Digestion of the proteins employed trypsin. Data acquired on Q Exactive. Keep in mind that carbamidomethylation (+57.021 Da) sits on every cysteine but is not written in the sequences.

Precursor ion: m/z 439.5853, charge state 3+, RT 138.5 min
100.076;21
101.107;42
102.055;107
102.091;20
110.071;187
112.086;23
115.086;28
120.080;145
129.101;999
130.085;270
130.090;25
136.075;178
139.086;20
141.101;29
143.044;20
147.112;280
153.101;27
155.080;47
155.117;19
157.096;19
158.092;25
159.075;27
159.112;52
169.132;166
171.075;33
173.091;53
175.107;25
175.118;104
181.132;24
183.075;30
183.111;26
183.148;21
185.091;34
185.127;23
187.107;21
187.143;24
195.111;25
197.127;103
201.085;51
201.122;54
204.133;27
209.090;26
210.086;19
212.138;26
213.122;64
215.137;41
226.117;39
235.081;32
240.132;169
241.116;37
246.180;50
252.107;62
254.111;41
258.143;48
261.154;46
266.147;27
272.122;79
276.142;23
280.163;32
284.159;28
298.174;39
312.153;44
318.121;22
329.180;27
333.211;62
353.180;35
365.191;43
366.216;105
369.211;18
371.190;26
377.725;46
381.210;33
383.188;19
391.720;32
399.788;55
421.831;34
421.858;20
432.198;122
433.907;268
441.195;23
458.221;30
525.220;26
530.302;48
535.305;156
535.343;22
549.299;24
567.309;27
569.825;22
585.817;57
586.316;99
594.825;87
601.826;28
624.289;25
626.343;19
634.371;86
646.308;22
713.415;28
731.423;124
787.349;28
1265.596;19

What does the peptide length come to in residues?
12 residues long.

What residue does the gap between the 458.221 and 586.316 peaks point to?
Peak-to-peak difference 128.095; matches lysine (K), residue mass 128.095.

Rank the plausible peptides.
KEAEKPVTTSVK - 99%

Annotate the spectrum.
y1 at 147.112 | y2 at 246.180 | y3 at 333.211 | y5 at 535.305 | y6 at 634.371 | y7 at 731.423 | y7^2 at 366.216 | y10^2 at 530.302 | y11^2 at 594.825 | b2 at 258.143 | b3 at 329.180 | b4 at 458.221 | b5 at 586.316 | b7^2 at 391.720 | b11^2 at 585.817 | y1-H2O at 129.101 | y1-NH3 at 130.085 | y7-H2O at 713.415 | b2-H2O at 240.132 | b2-NH3 at 241.116 | b3-NH3 at 312.153 | b4-NH3 at 441.195 | a1 at 101.107 | precursor-NH3^3 at 433.907 | int PVT-H2O at 280.163 | int PVT at 298.174 | imm(E) at 102.055

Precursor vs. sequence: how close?
The calculated value is m/z 439.5855, and the resulting error is -0.5 ppm.

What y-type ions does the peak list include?
y1, y2, y3, y5, y6, y7, y10 and y11.